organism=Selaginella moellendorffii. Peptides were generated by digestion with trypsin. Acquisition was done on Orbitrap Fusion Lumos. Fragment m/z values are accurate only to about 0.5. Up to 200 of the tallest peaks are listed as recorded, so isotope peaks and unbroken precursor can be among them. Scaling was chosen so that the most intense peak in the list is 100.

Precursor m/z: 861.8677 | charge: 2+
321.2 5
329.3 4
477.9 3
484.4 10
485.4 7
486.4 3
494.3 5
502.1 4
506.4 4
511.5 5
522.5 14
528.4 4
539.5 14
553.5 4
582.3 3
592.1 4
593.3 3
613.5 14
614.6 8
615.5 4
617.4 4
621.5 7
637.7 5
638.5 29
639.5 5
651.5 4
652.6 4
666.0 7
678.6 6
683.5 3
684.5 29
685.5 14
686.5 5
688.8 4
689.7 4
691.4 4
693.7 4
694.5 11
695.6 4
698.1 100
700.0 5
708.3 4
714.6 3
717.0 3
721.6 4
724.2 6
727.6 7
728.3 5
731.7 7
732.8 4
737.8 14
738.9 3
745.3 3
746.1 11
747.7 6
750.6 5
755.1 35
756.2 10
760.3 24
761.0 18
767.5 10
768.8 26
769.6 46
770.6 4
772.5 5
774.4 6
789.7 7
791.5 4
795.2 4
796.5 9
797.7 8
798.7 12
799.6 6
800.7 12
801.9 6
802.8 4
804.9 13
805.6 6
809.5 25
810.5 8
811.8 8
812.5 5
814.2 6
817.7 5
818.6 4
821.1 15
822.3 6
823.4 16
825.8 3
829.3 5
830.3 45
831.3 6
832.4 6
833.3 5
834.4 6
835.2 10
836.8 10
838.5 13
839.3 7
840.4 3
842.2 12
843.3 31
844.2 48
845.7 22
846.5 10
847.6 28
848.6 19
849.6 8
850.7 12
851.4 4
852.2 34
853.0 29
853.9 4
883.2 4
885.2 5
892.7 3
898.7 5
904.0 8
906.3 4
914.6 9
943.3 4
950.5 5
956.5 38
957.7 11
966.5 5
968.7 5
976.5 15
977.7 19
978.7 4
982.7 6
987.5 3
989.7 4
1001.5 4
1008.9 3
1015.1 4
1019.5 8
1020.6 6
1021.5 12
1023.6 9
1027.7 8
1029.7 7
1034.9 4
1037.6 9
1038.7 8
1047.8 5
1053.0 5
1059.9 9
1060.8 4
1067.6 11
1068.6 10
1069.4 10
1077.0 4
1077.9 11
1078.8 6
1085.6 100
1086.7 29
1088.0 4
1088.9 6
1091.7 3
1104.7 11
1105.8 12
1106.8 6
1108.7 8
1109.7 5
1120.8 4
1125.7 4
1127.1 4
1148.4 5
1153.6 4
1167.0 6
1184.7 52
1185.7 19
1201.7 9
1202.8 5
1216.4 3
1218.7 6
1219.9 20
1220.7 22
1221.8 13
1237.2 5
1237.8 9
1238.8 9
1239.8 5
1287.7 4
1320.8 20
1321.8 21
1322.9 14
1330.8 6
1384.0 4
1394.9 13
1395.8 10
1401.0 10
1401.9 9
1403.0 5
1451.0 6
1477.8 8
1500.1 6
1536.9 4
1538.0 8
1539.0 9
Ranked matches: {"VDNPIVEM[Oxidation]DGDEM[Oxidation]AR": 0.99}
PTMs: oxidation on M8 and oxidation on M13; Chemical formula: C68H111N19O29S2; Intensity explained: 27%; Cleavages seen: 10 of 14; Measured neutral mass: 1721.721 Da; Order not fixed by the main ion series: V1-D2, P4-I5, G10-D11, A14-R15
Assignments: 1085.6 [y9+], 698.1 [y12++], 1184.7 [y10+], 956.5 [y8+], 755.1 [y13++], 638.5 [b6+], 809.5 [y7+], 1185.7 [y10+ iso1], 539.5 [b5+], 522.5 [b5-NH3+ or y4+], 694.5 [y6+], 957.7 [y8+ iso1], 1067.6 [y9-H2O+], 767.5 [b7+], 1201.7 [b11+], 914.6 [b8+], 1477.8 [b13+], 810.5 [y7+ iso1], 621.5 [b6-NH3+], 1029.7 [b9+], 1330.8 [b12+], 511.5 [a5+], 750.6 [b7-NH3+], 639.5 [b6+ iso1], 1202.8 [b11+ iso1], 695.6 [y6+ iso1], 329.3 [b3+]